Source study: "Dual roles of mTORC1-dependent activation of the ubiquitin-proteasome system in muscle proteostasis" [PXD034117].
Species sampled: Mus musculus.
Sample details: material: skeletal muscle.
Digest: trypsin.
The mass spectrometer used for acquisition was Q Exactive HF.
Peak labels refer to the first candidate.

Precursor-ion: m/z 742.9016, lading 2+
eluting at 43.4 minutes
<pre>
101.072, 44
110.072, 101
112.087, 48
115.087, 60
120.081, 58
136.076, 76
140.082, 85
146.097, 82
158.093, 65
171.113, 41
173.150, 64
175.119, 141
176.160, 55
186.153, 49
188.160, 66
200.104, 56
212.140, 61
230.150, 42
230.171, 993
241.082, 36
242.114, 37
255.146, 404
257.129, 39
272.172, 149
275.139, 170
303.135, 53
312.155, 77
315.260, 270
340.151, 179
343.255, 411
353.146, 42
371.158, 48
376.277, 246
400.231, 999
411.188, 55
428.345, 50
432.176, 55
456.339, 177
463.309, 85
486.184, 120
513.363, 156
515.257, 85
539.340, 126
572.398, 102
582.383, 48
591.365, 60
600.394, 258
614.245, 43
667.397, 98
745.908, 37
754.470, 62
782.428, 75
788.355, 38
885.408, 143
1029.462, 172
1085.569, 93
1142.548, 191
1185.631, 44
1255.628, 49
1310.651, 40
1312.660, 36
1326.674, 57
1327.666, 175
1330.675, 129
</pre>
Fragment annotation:
112.087: immonium R-17
158.093: y1-17
171.113: internal LG
175.119: y1
230.171: tag ion
242.114: internal GSP
255.146: y2-17
272.172: y2
315.260: a1
343.255: b1
371.158: internal PGSE
400.231: y4
428.345: a2
456.339: b2
486.184: internal PGSED
513.363: b3
515.257: y5
572.398: a4
582.383: b4-18
600.394: b4
754.470: b6
788.355: y8
885.408: y9
1029.462: y11
1085.569: b9
1142.548: y12
ID: [TMT6plex]-LLGSPGSEDGAPR, confident
Mods: a TMT 6/10/11-plex tag on the N-terminus | Formula: C60[13C]4H106N17[15N]O22 | Calculated mass: 1483.7834 Da | Bonds covered: 10 of 12 | Protein: (3R)-3-hydroxyacyl-CoA dehydrogenase (Hsd17b8, P50171) | Residues: 52-64 | Taxon: Mus musculus | Order taken from the database: S7-E8, G10-A11